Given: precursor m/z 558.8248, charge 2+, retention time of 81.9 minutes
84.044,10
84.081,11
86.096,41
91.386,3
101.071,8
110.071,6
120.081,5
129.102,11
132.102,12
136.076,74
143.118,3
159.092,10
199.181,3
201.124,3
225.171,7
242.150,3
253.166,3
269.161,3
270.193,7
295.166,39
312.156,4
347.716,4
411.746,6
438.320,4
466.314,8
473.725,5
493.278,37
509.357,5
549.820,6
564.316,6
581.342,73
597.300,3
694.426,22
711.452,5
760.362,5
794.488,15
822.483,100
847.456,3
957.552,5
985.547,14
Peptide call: RLPVDLQYL 0.99
PTMs: none
Chemical formula: C52H85N13O14
Calculated monoisotopic mass: 1115.6339 Da
Share of listed intensity explained: 85%
Labelled peaks:
84.044,10 [imm. Q-NH3]
84.081,11 [n/a]
86.096,41 [imm. L/I]
91.386,3 [n/a]
101.071,8 [imm. Q]
110.071,6 [n/a]
120.081,5 [n/a]
129.102,11 [n/a]
132.102,12 [y1]
136.076,74 [imm. Y]
143.118,3 [n/a]
159.092,10 [n/a]
199.181,3 [n/a]
201.124,3 [n/a]
225.171,7 [n/a]
242.150,3 [internal LQ]
253.166,3 [b2-NH3]
269.161,3 [n/a]
270.193,7 [b2]
295.166,39 [y2]
312.156,4 [internal PVD]
347.716,4 [b6^2+]
411.746,6 [b7^2+]
438.320,4 [a4]
466.314,8 [b4]
473.725,5 [n/a]
493.278,37 [b8^2+]
509.357,5 [n/a]
549.820,6 [parent-H2O^2+]
564.316,6 [b5-NH3]
581.342,73 [b5]
597.300,3 [n/a]
694.426,22 [b6]
711.452,5 [n/a]
760.362,5 [n/a]
794.488,15 [a7]
822.483,100 [b7]
847.456,3 [y7]
957.552,5 [a8]
985.547,14 [b8]

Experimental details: Sample species: Homo sapiens. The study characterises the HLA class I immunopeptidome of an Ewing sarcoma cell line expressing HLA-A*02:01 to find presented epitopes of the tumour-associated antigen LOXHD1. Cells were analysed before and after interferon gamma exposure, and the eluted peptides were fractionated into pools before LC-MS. Protease: none. Data were collected with HCD fragmentation on Orbitrap Fusion.